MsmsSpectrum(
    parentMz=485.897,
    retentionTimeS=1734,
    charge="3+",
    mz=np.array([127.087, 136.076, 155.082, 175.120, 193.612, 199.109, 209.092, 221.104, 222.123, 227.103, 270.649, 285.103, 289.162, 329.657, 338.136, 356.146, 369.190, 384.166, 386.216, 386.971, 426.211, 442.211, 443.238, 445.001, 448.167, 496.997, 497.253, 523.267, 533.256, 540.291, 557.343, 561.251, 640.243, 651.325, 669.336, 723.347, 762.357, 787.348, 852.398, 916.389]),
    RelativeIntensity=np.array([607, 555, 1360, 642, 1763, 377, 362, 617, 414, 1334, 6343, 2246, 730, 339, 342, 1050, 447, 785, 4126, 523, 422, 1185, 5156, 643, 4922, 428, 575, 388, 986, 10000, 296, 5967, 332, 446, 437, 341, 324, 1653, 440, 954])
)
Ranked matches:
1. M(+15.99)HYLPEEPGPGGR	99%
Chemical formula: C63H94N18O20S
Monoisotopic mass: 1454.6612 Da
Backbone bonds with an ion: 10 of 12
Protein's organism: Homo sapiens
Identified fragments: 127.087 -> int PG-CO | 136.076 -> immonium Y | 155.082 -> int PG | 175.120 -> y1+ | 193.612 -> y4++ | 199.109 -> int PE-CO | 209.092 -> int PE-H2O | 221.104 -> b2-CH4SO+ | 222.123 -> y5++ | 227.103 -> int PE | 270.649 -> y6++ | 285.103 -> b2+ | 289.162 -> y3+ | 329.657 -> b5++ | 338.136 -> int PEE-H2O | 356.146 -> int PEE | 369.190 -> y4-NH3+ | 384.166 -> b3-CH4SO+ | 386.216 -> y4+ | 426.211 -> y5-NH3+ | 443.238 -> y5+ | 448.167 -> b3+ | 497.253 -> b4-CH4SO+ | 523.267 -> y6-NH3+ | 533.256 -> a4+ | 540.291 -> y6+ | 561.251 -> b4+ | 651.325 -> y7-H2O+ | 669.336 -> y7+ | 723.347 -> b6-CH4SO+ | 787.348 -> b6+ | 852.398 -> b7-CH4SO+ | 916.389 -> b7+

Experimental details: Organism(s): Homo sapiens. Peptide fragmentation: HCD.